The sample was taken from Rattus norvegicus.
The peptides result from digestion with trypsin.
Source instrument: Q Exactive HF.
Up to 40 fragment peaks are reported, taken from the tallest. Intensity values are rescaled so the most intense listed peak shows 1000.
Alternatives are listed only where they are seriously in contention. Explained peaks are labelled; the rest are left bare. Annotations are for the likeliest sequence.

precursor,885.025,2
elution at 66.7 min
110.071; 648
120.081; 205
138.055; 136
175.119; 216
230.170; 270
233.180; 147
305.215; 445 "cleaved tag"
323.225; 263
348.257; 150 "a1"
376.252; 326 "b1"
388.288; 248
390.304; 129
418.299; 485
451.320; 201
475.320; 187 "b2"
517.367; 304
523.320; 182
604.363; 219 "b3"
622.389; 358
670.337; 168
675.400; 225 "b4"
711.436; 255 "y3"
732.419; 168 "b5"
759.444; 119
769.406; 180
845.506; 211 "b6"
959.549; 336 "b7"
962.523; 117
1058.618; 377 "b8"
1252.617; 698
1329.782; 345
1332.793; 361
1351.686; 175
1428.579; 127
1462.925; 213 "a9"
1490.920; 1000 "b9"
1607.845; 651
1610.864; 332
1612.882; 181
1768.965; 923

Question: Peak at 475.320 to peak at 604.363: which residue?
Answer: The separation is 129.043, consistent with glutamate (E) at residue mass 129.043.

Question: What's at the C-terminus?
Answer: Residue: tyrosine (Y).

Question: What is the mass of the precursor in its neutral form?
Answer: 1768.035 Da, which is the difference m/z − 1.00728 multiplied by 2.

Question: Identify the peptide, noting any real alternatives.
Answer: (+304.21)-AVEAGLNVK(+304.21)PY (99%)

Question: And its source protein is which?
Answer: Cytoplasmic aconitate hydratase (Aco1, Q63270), residues 456 to 466.